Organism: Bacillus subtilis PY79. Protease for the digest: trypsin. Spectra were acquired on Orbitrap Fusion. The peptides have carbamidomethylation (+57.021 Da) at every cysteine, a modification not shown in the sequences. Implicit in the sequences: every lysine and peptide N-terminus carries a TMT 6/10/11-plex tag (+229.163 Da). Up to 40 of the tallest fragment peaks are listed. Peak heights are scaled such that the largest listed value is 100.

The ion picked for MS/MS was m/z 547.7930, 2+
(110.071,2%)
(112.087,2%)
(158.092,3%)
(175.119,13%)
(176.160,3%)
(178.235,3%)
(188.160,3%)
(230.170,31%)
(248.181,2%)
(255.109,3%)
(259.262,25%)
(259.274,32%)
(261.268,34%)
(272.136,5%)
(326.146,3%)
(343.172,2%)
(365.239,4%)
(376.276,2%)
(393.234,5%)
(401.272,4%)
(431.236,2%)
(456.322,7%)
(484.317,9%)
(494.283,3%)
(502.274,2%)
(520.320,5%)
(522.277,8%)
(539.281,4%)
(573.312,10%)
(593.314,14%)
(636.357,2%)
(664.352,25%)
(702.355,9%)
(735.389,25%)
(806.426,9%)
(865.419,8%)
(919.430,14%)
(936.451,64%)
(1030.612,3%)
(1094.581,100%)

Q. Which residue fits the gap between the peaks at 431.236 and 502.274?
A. A difference of 71.038 is observed; it matches alanine (A), residue mass 71.037.

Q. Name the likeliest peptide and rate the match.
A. YEAAAANR - almost certain

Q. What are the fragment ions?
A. 1094.58 parent; 230.17 whole tag; 664.35 b(4); 735.39 b(5); 593.31 b(3); 175.12 y(1); 573.31 y(6); 702.36 y(7); 806.43 b(6); 522.28 b(2); 272.14 y(2)-NH3; 393.23 b(1); 365.24 a(1); 539.28 parent-NH3++; 158.09 y(1)-NH3; 494.28 a(2); 636.36 a(4); 502.27 y(5); 431.24 y(4); 343.17 y(3)-NH3; 112.09 Imm-R-NH3

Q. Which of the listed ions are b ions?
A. b1, b2, b3, b4, b5 and b6.

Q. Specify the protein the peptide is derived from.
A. Diaminopimelate decarboxylase (lysA, P23630), residues 338 to 345.

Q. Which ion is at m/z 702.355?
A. m/z: 702.355 | Ion: y(7) | Description: the last 7 residues (EAAAANR), charge 1+

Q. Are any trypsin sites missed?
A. None were missed.